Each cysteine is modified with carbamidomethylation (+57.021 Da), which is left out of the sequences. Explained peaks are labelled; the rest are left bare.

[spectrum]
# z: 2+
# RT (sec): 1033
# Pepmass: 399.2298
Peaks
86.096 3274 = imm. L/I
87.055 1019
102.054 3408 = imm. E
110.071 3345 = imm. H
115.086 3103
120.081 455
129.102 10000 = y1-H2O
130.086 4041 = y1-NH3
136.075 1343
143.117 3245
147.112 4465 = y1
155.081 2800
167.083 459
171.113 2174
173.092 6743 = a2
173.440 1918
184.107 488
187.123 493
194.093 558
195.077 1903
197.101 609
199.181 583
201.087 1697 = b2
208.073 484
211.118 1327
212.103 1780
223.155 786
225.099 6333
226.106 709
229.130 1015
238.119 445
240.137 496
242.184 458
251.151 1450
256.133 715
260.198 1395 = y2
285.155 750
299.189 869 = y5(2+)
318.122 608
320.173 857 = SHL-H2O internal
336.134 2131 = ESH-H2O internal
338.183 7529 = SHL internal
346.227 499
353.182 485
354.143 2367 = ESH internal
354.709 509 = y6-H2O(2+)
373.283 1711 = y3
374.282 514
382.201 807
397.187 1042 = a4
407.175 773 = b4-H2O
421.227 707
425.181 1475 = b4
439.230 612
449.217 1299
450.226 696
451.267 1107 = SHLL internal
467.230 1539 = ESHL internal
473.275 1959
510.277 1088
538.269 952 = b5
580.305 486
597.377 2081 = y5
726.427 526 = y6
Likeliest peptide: AESHLLK
How sure: 95%
Runners-up: none close
Modified residues: none | Precursor error: +0.9 ppm | Bonds covered: 5 of 6 | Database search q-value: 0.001 | Protein: Trigger factor (tig, Q8R5Z2) | Stretches of unproven order: S3-H4

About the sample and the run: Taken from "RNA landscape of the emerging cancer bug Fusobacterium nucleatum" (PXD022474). Organism: Fusobacterium nucleatum subsp. nucleatum ATCC 23726. The study maps the RNA landscape of Fusobacterium nucleatum and tests the regulatory sRNA FoxI by proteomics. Total protein or outer membrane fractions were analysed from bacteria carrying an empty vector, a FoxI overexpression plasmid, or a plasmid expressing the mutant FoxI-3C, with a gel region of interest analysed. Recorded for this sample: strain: ATCC 23726. Digested with trypsin. Fragment spectra were generated by HCD and measured on Orbitrap Fusion.